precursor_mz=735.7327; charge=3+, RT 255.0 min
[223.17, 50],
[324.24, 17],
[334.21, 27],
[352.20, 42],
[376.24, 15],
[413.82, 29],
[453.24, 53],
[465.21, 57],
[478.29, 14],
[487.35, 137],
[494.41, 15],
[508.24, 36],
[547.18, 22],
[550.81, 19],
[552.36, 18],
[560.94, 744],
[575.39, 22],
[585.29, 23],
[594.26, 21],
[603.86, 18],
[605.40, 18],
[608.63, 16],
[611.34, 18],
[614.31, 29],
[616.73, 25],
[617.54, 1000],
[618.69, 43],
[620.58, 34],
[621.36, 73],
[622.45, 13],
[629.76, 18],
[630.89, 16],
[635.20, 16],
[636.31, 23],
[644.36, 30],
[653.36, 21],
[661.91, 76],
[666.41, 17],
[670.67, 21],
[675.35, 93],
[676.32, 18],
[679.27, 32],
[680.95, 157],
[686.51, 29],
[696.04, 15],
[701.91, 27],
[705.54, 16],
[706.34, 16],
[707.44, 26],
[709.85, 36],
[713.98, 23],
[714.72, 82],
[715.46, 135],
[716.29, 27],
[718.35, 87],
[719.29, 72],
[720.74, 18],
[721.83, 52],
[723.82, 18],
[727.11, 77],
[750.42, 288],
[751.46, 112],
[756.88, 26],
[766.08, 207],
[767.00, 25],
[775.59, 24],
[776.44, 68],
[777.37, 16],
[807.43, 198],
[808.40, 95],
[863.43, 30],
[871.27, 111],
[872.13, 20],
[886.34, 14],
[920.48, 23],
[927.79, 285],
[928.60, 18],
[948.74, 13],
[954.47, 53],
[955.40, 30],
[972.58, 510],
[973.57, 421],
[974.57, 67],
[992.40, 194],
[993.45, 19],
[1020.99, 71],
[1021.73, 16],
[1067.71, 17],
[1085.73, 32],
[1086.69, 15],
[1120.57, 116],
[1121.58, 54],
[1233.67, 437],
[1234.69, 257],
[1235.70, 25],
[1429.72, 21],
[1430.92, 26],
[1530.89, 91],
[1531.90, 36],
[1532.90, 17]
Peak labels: [(223.17, "y2 +GF"), (352.20, "y3 +E"), (465.21, "y4 +L"), (675.35, "y6 +PI"), (776.44, "y7 +T"), (972.58, "y9 +PV"), (1085.73, "y10 +L"), (614.31, "b4"), (715.46, "b5 +T"), (487.35, "b7++ +EE"), (1120.57, "b8 +F"), (560.94, "b8++"), (1233.67, "b9 +L"), (617.54, "b9++"), (1429.72, "b11 +PV"), (1530.89, "b12 +T"), (766.08, "b12++"), (871.27, "b14++ +PI"), (927.79, "b15++ +L"), (992.40, "b16++ +E"), (334.21, "y3-H2O"), (676.32, "y6 isotope"), (716.29, "b5 isotope"), (777.37, "y7 isotope"), (1086.69, "y10 isotope"), (1121.58, "b8 isotope"), (1234.69, "b9 isotope"), (1531.90, "b12 isotope")]
Potential peptides:
1) [+229.1629]-AELATEEFLPVTPILEGF | 99%
PTMs: a TMT 6/10/11-plex tag on the N-terminus
Formula: C101[13C]4H162N19[15N]O31
Theoretical neutral mass: 2204.1819 Da
Share of listed intensity explained: 60%
Backbone bonds with an ion: 10 of 17
From protein: 26S proteasome non-ATPase regulatory subunit 2 (Psmd2, Q4FZT9)
Protein's organism: Rattus norvegicus
Termini: one end was not made by the enzyme

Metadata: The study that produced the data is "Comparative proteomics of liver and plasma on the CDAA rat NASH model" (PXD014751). Organism: Rattus norvegicus. Rats were fed a choline-deficient L-amino acid-defined (CDAA) diet with cholesterol to induce NASH or a choline-supplemented (CSAA) control diet, and liver and plasma were profiled by TMT proteomics at 12 weeks to find fibrosis-predictive plasma biomarkers. Healthy and diseased animals were distributed equally across TMT plexes, and the results were integrated with liver RNA-Seq and histology. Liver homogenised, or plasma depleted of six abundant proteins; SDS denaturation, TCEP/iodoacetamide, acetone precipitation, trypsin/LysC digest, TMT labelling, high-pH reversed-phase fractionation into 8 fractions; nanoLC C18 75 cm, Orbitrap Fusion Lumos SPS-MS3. Experimental condition: strain: Han Wistar (RjHan:WI); time: 12 weeks on diet; diet: CDAA and CSAA animals mixed in one TMT plex. The protease used was trypsin. Spectra from Orbitrap Fusion Lumos, fragmentation method CID. Fragment masses are of low resolution, good to about 0.5 m/z.